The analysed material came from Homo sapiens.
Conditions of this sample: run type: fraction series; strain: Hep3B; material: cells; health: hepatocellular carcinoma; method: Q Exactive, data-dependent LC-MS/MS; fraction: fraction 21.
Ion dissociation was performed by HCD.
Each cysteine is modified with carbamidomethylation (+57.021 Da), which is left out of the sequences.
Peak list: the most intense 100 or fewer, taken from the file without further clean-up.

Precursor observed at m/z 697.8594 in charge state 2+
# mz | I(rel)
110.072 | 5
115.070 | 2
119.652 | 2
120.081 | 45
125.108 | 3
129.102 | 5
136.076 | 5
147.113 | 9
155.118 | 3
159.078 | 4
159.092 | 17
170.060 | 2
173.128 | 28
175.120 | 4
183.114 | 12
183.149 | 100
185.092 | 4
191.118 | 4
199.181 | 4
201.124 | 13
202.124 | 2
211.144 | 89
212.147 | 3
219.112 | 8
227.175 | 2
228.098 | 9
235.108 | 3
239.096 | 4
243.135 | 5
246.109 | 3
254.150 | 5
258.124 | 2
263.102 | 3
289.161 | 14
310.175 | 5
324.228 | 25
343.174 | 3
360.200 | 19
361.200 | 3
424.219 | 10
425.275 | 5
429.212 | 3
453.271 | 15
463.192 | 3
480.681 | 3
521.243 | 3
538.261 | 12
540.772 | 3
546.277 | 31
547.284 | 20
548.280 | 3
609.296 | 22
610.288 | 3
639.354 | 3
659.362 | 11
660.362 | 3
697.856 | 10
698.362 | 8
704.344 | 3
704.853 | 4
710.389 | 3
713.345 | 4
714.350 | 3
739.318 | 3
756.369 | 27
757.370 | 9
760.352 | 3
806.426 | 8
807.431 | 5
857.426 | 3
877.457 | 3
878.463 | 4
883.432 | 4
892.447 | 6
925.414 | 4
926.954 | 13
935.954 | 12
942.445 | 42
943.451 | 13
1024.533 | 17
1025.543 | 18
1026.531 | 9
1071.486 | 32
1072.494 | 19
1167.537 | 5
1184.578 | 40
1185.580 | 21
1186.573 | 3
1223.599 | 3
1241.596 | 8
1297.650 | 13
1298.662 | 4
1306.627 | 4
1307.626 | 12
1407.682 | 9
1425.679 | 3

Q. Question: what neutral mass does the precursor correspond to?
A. Neutral mass = 2 × (m/z − 1.00728) = 1393.704 Da.

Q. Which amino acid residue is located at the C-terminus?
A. Lysine, i.e. K.

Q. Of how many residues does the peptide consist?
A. Length: 11 residues.

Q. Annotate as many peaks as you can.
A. imm. F 120.08, y1-H2O+ 129.10, imm. Y 136.08, y1+ 147.11, imm. W 159.09, a2+ 183.15, internal FA-CO 191.12, internal LL-CO 199.18, b2+ 211.14, b2+ isotope 212.15, internal FA 219.11, internal LL 227.18, internal LE 243.14, y2+ 310.18, b3+ 324.23, y3+ 424.22, a4+ 425.28, internal LEW 429.21, b4+ 453.27, internal ANNY 463.19, y4+ 538.26, y5+ 609.30, b5+ 639.35, p++ 697.86, p++ isotope 698.36, y6+ 756.37, y6+ isotope 757.37, y7-NH3+ 925.41, y7+ 942.45, y7+ isotope 943.45, y8+ 1071.49, y8+ isotope 1072.49, y9-NH3+ 1167.54, y9+ 1184.58, y9+ isotope 1185.58, y9+ 2nd isotope 1186.57, y10+ 1297.65, y10+ isotope 1298.66

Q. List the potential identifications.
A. PLLEWFANNYK (confidence 99%)

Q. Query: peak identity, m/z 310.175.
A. What appears at m/z 310.175 is y2+, namely the last 2 residues (YK), charge 1+.

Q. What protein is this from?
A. Eukaryotic peptide chain release factor subunit 1 (ETF1, P62495), residues 373 to 383.

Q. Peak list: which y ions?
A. y1, y2, y3, y4, y5, y6, y7, y8, y9 and y10.

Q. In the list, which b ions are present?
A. b2, b3, b4 and b5.